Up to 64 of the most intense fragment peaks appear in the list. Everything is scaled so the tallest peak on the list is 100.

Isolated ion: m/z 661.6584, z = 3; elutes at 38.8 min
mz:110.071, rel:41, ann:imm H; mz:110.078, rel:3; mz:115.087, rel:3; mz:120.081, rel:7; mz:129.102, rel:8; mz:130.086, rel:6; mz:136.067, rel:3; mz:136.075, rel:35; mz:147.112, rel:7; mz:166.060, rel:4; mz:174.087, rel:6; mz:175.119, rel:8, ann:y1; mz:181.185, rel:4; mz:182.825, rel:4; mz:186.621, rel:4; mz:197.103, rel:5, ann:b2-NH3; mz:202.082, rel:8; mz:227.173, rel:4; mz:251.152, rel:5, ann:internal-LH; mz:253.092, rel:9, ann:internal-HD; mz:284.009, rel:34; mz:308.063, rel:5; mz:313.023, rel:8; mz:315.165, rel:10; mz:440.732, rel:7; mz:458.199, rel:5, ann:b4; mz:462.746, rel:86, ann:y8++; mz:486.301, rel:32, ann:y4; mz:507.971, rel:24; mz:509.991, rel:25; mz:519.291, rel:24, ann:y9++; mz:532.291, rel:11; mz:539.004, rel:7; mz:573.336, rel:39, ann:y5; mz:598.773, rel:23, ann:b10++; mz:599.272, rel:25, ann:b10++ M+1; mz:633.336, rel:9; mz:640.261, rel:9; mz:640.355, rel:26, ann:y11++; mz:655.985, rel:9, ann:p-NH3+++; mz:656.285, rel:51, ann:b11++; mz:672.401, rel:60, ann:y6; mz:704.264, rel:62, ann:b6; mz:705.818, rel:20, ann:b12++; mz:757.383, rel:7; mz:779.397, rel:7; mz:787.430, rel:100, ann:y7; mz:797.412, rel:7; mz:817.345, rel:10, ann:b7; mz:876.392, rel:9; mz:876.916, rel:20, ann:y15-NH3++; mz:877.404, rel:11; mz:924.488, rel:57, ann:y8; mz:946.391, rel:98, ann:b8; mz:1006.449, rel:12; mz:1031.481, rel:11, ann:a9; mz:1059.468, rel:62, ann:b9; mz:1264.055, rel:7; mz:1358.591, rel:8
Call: GRDEMDIELHDVSPITR (almost certain)
Modifications: none | Molecular formula: C82H135N25O30S | Matched intensity: 73% | Cleavages seen: 10 of 16 | Protein match: Transient receptor potential cation channel subfamily M member 8 (TRPM8, Q7Z2W7) | Protein positions: 542-558 | Species: Homo sapiens | Measured neutral mass: 1981.953 Da

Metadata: In terms of species, the sample is from Homo sapiens. Note that fragmentation was by HCD.